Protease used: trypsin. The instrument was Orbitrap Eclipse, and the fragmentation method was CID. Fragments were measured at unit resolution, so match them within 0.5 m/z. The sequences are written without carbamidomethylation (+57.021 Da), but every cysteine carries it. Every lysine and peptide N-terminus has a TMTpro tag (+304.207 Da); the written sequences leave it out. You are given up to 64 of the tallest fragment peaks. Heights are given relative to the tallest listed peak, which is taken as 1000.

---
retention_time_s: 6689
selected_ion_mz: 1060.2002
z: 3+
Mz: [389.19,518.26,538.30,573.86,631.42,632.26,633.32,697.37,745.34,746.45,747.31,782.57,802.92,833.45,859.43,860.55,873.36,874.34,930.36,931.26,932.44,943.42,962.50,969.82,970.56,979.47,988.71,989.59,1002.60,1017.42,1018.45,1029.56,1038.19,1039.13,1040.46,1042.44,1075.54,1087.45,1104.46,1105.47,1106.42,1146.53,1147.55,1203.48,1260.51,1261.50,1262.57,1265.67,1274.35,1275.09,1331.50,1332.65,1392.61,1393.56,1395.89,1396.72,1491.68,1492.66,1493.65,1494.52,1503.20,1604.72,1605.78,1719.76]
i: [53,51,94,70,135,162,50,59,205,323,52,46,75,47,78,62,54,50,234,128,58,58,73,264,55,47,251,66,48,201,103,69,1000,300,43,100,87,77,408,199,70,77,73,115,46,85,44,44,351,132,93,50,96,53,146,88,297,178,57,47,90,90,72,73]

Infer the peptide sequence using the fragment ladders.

The precursor at m/z 1060.2002, charge 3+, has a neutral mass of 3177.579 Da.

Start at 19.018 (water plus a proton) and follow the y series from the C-terminus:
y 389.19: +370.17 = a gap that this step does not resolve
y 518.26: +129.07 = E
y 632.26: +114.00 = N
y 745.34: +113.08 = L/I
y 873.36: +128.02 = Q
y 930.36: +57.00 = G
y 1017.42: +87.06 = S
y 1104.46: +87.04 = S
y 1203.48: +99.02 = V
y 1331.50: +128.02 = Q
Gap between the last y ion and the whole peptide (MH+): 1847.09 = a gap that this step does not resolve

From the N-terminus, the b series, with one proton (1.007) as its origin:
b 833.45: +832.44 = a gap that this step does not resolve
b 962.50: +129.05 = E
b 1075.54: +113.04 = L/I
b 1146.53: +70.99 = A
b 1261.50: +114.97 = D
b 1392.61: +131.11 = M
b 1491.68: +99.07 = V
b 1604.72: +113.04 = L/I
b 1719.76: +115.04 = D

Across the two ladders, b 1719.76 to the complement of y 1331.50: 128.33 = Q

Result: {832.44}ELADMVLDQQVSSGQLNE{370.17}, incomplete where a mass is shown. Leu and Ile weigh the same, so both are written L.

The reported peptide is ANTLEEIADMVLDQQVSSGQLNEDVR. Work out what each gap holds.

832.44: (+304.21)-ANTLE, 832.462 by calculation
370.17: DVR, 370.196 by calculation
Peptide mass: 3177.578 Da (calculated).

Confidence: near certain, 99%
Peak identities:
389.19 → y3
518.26 → y4
538.30 → b7++
631.42 → b9++
632.26 → y5
633.32 → y5 iso1
745.34 → y6
746.45 → b11++
833.45 → b5
873.36 → y7
930.36 → y8
931.26 → y8 iso1
962.50 → b6
979.47 → b15-H2O++
988.71 → b15++
1017.42 → y9
1018.45 → y9 iso1
1038.19 → b16++
1075.54 → b7
1087.45 → y10-NH3
1104.46 → y10
1105.47 → y10 iso1
1146.53 → b8
1203.48 → y11
1261.50 → b9
1262.57 → b9 iso1
1274.35 → b21++
1331.50 → y12
1332.65 → y12 iso1
1392.61 → b10
1393.56 → b10 iso1
1395.89 → b23++
1491.68 → b11
1492.66 → b11 iso1
1503.20 → b25++
1604.72 → b12
1605.78 → b12 iso1
1719.76 → b13